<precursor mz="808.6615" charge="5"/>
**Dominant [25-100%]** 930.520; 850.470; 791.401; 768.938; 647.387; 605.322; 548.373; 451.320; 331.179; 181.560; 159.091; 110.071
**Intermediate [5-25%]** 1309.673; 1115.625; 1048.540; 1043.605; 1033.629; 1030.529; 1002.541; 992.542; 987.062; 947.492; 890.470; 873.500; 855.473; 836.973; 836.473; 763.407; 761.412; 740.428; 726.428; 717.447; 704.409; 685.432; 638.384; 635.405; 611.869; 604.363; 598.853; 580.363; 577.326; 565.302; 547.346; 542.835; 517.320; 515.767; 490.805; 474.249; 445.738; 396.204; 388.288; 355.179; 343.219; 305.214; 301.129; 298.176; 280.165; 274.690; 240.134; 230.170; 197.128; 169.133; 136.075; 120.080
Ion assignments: 110.07 (Imm-H), 120.08 (Imm-F), 136.08 (Imm-Y), 159.09 (Imm-W), 169.13 (int(PV-CO)), 197.13 (int(PV)), 274.69 (y2++), 280.17 (int(PVT-H2O)), 298.18 (int(PVT)), 301.13 (int(YH)), 305.21 (cleaved tag), 343.22 (y3++), 451.32 (y1), 490.81 (b3++), 547.35 (b4++), 548.37 (y2), 611.87 (b5++), 638.38 (b6-H2O++), 647.39 (b6++), 685.43 (y3), 740.43 (b7++), 768.94 (b8++), 850.47 (b9++)
Best candidate: (+304.21)-K(+304.21)QDLEAWGYPVTLQVYHGLLSFTVHPK(+304.21)
Reliability: 90%
Lower-ranked matches: none
Modified residues: a TMTpro tag on the N-terminus, a TMTpro tag on K1 and a TMTpro tag on K27; Formula: C172[13C]21H295N39[15N]6O48; Theoretical neutral mass: 4038.2553 Da; Matched intensity: 49%; Species: Homo sapiens

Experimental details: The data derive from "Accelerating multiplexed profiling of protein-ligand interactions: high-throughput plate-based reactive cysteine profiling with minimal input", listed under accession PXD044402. Sample origin: Homo sapiens. Digestion of the proteins employed trypsin. Acquisition details: instrument Orbitrap Eclipse, fragmentation HCD.